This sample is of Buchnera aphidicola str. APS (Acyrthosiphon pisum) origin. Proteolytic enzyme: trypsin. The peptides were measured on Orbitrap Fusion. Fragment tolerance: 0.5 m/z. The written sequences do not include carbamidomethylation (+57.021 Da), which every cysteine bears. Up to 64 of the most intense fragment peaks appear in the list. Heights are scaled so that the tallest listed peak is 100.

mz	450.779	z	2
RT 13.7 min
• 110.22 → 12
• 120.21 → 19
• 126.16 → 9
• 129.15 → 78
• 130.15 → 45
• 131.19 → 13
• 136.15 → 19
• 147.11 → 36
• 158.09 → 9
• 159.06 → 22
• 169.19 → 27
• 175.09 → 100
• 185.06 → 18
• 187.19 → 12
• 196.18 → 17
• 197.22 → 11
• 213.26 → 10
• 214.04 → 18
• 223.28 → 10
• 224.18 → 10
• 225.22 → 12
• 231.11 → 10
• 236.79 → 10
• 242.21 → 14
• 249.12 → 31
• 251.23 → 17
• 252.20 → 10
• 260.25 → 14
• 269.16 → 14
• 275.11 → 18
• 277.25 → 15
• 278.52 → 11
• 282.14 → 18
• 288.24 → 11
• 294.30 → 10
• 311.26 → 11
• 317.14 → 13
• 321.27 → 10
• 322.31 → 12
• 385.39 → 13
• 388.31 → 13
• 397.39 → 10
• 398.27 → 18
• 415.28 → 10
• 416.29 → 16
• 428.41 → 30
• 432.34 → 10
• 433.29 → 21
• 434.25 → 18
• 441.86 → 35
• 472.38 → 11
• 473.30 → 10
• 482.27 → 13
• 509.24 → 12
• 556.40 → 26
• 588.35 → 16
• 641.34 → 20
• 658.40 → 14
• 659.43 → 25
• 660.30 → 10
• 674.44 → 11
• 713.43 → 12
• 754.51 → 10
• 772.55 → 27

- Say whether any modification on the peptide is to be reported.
  No modification to report.

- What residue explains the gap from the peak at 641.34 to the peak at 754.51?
  Subtraction gives 113.17, which matches the residue mass of leucine or isoleucine (L/I) (113.08).

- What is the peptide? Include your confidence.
  KIVQDGIK 99%

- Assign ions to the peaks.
  129.15 → y(1)-H2O
147.11 → y(1)
224.18 → b(2)-H2O
225.22 → b(2)-NH3
242.21 → b(2)
260.25 → y(2)
317.14 → y(3)
432.34 → y(4)
441.86 → parent-H2O 2+
641.34 → b(6)
659.43 → y(6)
660.30 → y(6) isotope
754.51 → b(7)
772.55 → y(7)

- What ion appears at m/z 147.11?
  The ion y(1) accounts for m/z 147.11: the last residue (K), charge 1+.

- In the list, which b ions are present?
  b2, b6 and b7.

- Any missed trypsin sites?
  1, located after K1.

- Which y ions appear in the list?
  y1, y2, y3, y4, y6 and y7.